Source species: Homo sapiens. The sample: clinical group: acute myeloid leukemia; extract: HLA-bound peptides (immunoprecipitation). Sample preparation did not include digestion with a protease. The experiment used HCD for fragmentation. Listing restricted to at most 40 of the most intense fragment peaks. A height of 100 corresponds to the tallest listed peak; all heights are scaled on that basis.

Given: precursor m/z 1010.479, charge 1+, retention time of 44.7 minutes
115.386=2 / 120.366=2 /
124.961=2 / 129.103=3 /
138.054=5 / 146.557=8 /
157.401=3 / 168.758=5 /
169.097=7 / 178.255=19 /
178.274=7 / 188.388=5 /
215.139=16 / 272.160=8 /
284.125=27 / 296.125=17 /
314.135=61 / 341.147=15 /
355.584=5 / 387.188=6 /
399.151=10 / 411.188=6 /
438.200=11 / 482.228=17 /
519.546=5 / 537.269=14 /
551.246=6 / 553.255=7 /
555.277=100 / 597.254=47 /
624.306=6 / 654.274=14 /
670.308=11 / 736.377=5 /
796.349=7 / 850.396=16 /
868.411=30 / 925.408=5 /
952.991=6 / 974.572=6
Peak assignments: 555.277 (y6) | 314.135 (int PTD) | 597.254 (int PTDPAD) | 868.411 (y9) | 284.125 (int DPA) | 482.228 (int PTDPA) | 296.125 (int PTD-18) | 215.139 (y2) | 850.396 (y9-18) | 341.147 (int PADG) | 537.269 (y6-18) | 670.308 (y7) | 438.200 (b5-18) | 399.151 (int DPAD) | 272.160 (y3) | 553.255 (b6) | 796.349 (b9) | 169.097 (int AP) | 387.188 (y4) | 411.188 (int PTDP) | 624.306 (b7)
Putative IDs: {"AAPTDPADGPV": "99%"}
PTMs: none
Theoretical neutral mass: 1009.4716 Da
Matched intensity: 79%
Cleavages seen: 7 of 10
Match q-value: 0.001
Source protein: Proteolipid protein 2 (PLP2, Q04941)
Species: Homo sapiens
Measured neutral mass: 1009.472 Da